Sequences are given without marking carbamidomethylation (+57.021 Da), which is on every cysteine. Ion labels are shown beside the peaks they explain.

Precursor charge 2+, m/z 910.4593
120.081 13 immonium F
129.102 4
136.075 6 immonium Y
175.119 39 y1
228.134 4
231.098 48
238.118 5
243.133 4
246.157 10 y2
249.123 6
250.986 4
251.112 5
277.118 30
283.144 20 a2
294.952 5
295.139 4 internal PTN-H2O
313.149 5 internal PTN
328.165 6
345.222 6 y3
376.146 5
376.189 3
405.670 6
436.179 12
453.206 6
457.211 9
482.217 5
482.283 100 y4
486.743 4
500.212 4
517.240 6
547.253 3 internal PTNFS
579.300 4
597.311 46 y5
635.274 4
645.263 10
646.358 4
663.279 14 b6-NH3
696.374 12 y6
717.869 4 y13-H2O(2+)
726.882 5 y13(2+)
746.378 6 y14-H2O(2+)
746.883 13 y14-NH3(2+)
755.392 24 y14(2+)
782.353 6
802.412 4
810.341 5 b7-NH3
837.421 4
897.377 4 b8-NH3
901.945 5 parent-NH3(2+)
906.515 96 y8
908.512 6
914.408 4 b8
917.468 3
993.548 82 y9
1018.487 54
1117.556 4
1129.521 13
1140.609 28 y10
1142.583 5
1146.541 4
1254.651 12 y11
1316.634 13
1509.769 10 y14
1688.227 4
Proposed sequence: FYGPTNFSPIVN[Deamidated]HVAR
Confidence: high
Matched intensity: 64% | From protein: Copine-2 (CPNE2, Q96FN4) | Protein's organism: Homo sapiens | Observed mass: 1818.904 Da | Stretches of unproven order: F1-Y2, P4-T5, P9-I10

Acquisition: The sample material stems from Homo sapiens. Protein cleavage by trypsin. Fragmentation method: HCD.